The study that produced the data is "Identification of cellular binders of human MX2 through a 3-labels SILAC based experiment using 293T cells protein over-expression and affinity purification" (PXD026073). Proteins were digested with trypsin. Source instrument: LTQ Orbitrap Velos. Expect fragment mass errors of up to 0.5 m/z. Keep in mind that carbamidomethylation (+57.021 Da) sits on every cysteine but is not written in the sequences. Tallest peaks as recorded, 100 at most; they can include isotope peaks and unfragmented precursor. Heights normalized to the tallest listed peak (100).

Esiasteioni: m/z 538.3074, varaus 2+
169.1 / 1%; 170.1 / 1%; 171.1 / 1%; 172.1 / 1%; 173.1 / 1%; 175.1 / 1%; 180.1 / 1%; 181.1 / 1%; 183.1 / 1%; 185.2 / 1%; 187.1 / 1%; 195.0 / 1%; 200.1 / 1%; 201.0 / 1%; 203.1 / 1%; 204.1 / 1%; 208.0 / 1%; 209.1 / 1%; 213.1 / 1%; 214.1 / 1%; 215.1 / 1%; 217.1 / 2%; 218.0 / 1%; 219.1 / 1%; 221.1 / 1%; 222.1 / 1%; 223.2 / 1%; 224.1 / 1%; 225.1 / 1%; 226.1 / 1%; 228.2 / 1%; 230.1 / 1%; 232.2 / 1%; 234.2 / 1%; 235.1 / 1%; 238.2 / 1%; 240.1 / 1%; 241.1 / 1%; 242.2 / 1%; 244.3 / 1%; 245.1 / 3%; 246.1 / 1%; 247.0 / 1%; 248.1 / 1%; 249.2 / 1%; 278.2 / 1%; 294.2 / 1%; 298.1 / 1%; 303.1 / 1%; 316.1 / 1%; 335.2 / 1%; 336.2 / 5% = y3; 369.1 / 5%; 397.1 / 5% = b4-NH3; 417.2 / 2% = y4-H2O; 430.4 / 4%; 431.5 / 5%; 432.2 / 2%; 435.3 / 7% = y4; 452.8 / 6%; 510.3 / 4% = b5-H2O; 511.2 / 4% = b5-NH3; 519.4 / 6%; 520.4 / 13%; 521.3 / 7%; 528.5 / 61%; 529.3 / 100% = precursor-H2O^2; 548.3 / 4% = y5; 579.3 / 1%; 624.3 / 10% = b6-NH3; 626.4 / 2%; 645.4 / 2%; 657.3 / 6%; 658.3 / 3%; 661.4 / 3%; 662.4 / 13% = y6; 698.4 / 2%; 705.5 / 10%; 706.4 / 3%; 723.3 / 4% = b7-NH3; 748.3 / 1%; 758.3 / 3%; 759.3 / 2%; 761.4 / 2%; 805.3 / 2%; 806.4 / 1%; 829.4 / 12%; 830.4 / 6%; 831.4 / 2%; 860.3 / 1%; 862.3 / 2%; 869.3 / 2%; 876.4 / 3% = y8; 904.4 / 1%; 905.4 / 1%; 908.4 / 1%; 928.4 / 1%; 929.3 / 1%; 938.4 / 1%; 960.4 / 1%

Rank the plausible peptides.
QADVNLVNAK[Label:2H(4)] (almost certain, 99%)

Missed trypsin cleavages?
It has none.

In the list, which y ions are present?
y3, y4, y5, y6 and y8.

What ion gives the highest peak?
The peak at m/z 529.3 belongs to precursor-H2O^2, i.e. the whole peptide after loss of water.